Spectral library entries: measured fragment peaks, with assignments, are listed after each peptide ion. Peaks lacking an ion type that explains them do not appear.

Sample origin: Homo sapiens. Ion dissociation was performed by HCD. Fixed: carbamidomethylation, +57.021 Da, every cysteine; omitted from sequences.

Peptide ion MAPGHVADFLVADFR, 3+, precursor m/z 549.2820
104.054	21	immonium M
110.072	22	immonium H
120.081	46	immonium F
141.103	6	int. AP-CO
158.093	7	y1-NH3
169.098	4	int. AP
175.091	36	a2
175.120	21	y1
195.089	5	int. GH
203.086	13	b2
209.141	5	int. HV-CO
235.108	7	int. DF-CO
237.136	5	int. HV
263.104	4	int. DF
292.141	19	int. PGH
305.164	6	y2-NH3
322.189	100	y2
391.211	9	int. PGHV
437.216	9	y3
462.251	6	int. PGHVA
508.253	27	y4
577.275	12	int. PGHVAD
607.322	33	y5
645.335	5	y11^2
720.409	6	y6
722.378	4	y13^2
722.881	4	y13^2+i
867.477	7	y7
926.424	10	b9
982.501	4	y8
1053.538	12	y9
1152.607	5	y10
Posterior probability: 99%